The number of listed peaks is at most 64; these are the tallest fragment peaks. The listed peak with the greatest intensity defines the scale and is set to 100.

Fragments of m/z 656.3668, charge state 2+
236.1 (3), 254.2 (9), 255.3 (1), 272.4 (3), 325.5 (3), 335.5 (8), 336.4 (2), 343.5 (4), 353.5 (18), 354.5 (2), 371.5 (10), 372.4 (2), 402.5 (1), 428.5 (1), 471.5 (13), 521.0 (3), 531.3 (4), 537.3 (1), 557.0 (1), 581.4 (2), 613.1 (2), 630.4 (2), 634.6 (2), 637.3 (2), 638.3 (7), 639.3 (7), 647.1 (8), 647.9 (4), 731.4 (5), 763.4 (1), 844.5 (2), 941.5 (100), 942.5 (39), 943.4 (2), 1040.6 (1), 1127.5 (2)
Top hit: SPSVPITVEVQR, 0.99
Elemental formula: C57H98N16O19
Theoretical neutral mass: 1310.7194 Da
Mass error: -0.3 ppm
Matched intensity: 66%
Backbone bonds with an ion: 8 of 11
Taxon: Synechocystis sp.
Precursor neutral mass: 1310.719 Da
Order not fixed by the main ion series: E9-R12
Peak assignments: b3-H2O = 254.2, y8²⁺ = 471.5, y9²⁺ = 521.0, y4 = 531.3, b6 = 581.4, y11²⁺ = 613.1, y5 = 630.4, y6 = 731.4, b8-H2O = 763.4, y7 = 844.5, y8 = 941.5, y8 13C = 942.5, y10 = 1127.5

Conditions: Sampled organism(s): Synechocystis sp. PCC 6803. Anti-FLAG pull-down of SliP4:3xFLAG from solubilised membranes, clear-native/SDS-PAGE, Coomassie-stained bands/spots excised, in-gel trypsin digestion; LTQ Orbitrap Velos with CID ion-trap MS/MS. Protease used: trypsin. Run on LTQ Orbitrap Velos. Fragment masses are of low resolution, good to about 0.5 m/z.